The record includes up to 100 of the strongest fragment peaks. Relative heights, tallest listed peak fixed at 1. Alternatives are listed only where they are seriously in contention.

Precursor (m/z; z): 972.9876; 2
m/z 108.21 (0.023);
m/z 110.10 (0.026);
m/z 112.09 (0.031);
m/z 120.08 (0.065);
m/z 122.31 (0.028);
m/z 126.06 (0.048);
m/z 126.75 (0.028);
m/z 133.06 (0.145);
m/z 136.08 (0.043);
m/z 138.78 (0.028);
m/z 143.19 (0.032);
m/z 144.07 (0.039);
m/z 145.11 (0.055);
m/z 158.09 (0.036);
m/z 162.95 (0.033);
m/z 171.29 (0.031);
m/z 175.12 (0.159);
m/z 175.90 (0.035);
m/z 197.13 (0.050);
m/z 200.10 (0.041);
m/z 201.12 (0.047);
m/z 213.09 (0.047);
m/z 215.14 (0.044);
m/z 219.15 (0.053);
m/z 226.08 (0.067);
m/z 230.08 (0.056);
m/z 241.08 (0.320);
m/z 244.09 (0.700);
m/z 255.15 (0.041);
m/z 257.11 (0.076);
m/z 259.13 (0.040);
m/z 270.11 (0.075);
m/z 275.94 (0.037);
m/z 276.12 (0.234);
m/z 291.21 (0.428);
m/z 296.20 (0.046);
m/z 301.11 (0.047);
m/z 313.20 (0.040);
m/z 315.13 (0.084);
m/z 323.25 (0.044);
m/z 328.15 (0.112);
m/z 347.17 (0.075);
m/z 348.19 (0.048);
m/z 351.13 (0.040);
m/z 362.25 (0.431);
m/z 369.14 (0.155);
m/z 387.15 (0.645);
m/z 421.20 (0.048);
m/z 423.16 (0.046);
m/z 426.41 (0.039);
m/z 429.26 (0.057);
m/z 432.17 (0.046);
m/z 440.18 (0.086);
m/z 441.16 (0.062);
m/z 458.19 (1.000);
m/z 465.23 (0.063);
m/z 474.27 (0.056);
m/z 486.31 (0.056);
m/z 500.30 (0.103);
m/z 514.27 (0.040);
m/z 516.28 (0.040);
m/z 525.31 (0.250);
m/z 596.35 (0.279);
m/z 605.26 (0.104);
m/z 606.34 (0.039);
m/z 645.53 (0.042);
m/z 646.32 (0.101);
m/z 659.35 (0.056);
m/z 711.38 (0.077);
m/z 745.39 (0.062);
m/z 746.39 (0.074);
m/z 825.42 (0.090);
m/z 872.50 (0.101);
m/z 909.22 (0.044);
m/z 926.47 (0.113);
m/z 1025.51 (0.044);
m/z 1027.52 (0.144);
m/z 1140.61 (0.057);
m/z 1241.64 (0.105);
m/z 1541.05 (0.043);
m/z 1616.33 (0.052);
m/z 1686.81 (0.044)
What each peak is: 291.21 y1; 362.25 y2; 525.31 y3; 596.35 y4; 711.38 y5; 825.42 y6; 926.47 y7; 1027.52 y8; 514.27 y8(2+); 1140.61 y9; 1241.64 y10; 144.07 b1; 387.15 b3; 458.19 b4; 605.26 b5; 241.08 b2-H2O; 369.14 b3-H2O; 440.18 b4-H2O; 441.16 b4-NH3; 197.13 TL-H2O internal; 200.10 QA internal; 201.12 VT internal; 215.14 TL internal; 230.08 ND internal; 244.09 DQ internal; 301.11 NDA internal; 315.13 DQA internal; 347.17 QAF internal; 348.19 FVT internal; 432.17 TTND internal; 120.08 imm(F); 136.08 imm(Y); 145.11 tag ion
Peptide call: [+42.0106]-TDQAFVTLTTNDAYAK[+144.1021]
Match probability: 0.99
Alternative assignments: n/a
Modifications: acetylation on the N-terminus and an iTRAQ 4-plex tag on K16
Molecular formula: C83[13C]3H133N20[15N]O30
Precursor mass error: +0.4 ppm
Share of listed intensity explained: 67%
Bond coverage: 14 of 15
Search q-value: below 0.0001
Source protein: Glycogenin-1 (Gyg1, Q9R062)
Residues: 2-17
Order taken from the database: D2-Q3

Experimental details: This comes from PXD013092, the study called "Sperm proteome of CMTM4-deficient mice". organism=Mus musculus. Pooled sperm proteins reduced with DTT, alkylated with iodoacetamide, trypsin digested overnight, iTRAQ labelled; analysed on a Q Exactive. Conditions of this sample: material: sperm; itraq mix: Cmtm4 knockout and wild type. Enzyme: trypsin. MS instrument: Q Exactive.